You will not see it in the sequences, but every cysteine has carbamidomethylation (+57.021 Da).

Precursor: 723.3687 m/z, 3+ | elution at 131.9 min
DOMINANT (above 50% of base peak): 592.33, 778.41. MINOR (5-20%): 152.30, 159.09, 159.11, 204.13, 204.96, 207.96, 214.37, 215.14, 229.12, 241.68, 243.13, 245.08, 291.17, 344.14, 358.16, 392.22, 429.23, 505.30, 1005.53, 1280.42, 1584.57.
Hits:
* IEDVYSVEDLNIWSLTSGK: near certain, 99%
Modifications: none | Molecular formula: C97H150N22O34 | Calculated mass: 2167.0685 Da | Mass error: +7.3 ppm | Explained intensity: 79% | Cleavages seen: 9 of 18 | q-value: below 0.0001 | Taxon: Mus musculus | Neutral mass: 2167.084 Da
Peak annotations: {"immonium W": 159.09, "y2": 204.13, "a2": 215.14, "internal VE": 229.12, "b2": 243.13, "internal ED": 245.08, "y3": 291.17, "internal EDV": 344.14, "b3": 358.16, "y4": 392.22, "y5": 505.30, "y6": 592.33, "y7": 778.41, "y9": 1005.53}

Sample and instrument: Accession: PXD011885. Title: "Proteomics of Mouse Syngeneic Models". Species sampled: Mus musculus. Experimental condition: strain: LLCsr; tumor type: lung cancer; extract: membrane-enriched fraction. Digestion enzyme: trypsin. Run on Q Exactive, fragmented with HCD.